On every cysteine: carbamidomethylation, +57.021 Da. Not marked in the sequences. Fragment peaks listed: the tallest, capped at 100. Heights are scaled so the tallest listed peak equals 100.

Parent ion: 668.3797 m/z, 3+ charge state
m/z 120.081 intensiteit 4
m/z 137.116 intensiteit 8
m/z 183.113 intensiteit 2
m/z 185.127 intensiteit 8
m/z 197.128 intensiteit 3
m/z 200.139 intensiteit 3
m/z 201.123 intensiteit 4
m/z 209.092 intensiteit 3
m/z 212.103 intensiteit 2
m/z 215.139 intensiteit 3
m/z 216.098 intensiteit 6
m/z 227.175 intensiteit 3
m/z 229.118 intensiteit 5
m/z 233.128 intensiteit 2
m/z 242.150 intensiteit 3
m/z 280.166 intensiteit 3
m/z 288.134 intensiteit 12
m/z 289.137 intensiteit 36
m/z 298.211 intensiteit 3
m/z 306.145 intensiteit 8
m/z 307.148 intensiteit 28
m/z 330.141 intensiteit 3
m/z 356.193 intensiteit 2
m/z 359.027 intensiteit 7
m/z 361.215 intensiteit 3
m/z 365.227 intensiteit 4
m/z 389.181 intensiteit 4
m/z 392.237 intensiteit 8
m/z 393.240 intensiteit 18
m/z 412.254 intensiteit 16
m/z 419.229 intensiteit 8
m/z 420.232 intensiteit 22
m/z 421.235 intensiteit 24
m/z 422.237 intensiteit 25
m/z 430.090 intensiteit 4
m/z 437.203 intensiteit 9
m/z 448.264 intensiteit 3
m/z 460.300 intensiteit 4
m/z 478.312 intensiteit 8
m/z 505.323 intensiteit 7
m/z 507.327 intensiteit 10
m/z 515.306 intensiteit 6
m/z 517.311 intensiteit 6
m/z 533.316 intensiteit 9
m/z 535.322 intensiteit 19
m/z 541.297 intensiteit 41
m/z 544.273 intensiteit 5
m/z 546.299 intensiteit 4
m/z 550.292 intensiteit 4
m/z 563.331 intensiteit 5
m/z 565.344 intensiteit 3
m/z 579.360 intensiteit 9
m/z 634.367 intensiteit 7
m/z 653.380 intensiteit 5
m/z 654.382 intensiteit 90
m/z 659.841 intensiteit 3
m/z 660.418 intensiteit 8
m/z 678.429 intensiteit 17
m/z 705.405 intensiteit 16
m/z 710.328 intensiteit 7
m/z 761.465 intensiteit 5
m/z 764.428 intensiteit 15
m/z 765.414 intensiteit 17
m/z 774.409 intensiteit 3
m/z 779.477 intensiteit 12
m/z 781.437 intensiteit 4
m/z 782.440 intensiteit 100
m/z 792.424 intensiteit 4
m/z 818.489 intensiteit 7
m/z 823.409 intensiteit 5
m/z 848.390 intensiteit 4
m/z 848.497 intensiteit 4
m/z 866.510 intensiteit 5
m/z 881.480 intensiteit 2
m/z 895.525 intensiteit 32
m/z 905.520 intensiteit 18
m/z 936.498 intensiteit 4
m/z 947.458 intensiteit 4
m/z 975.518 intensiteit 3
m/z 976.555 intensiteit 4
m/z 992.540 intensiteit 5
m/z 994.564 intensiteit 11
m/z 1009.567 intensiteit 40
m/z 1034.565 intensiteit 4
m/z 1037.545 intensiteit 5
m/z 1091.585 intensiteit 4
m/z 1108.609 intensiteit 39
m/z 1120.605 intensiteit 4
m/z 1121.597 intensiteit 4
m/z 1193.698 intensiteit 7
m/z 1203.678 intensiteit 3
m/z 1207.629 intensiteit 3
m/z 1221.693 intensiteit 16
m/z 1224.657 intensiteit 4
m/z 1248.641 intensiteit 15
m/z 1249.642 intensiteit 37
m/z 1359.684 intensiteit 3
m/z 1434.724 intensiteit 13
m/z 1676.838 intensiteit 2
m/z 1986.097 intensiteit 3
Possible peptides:
#1 LDK[Label:13C(6)15N(2)]LTVTSQNLQLENLR[Label:13C(6)15N(4)]: firm
Molecular formula: C73[13C]12H149N19[15N]6O29 | Bonds covered: 15 of 16 | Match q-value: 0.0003 | Protein's organism: Homo sapiens
Fragment assignments:
y1: 185.127
y2: 298.211
y3: 412.254
y4: 541.297
y5: 654.382
y6: 782.440
y7: 895.525
y7(2+): 448.264
y8: 1009.567
y10: 1224.657
b2: 229.118
b3: 365.227
b4: 478.312
b5: 579.360
b6: 678.429
b7: 779.477
b8: 866.510
b9: 994.564
b10: 1108.609
b11: 1221.693
y6-18: 764.428
y6-17: 765.414
y8-17: 992.540
y9-17: 1120.605
y10-17: 1207.629
b4-18: 460.300
b6-18: 660.418
b7-18: 761.465
b8-18: 848.497
b9-18: 976.555
b10-17: 1091.585
b10-17(2+): 546.299
b11-18: 1203.678
a2: 201.123
a11: 1193.698
internal LT-18: 197.128
internal LT: 215.139
internal SQ: 216.098
internal LQ: 242.150
internal SQN: 330.141
internal QNL: 356.193

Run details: The sample was obtained from Homo sapiens. Sample details: strain: Jurkat T cells with heavy-labelled Raji B cells; material: PD-1-OST affinity-purified complexes from cell lysate; extract: Strep-Tactin affinity purification. The protein sample was treated with trypsin for digestion. Mass spectrometer used: Orbitrap Fusion Lumos. Note that fragments of known charge are reported as if singly charged.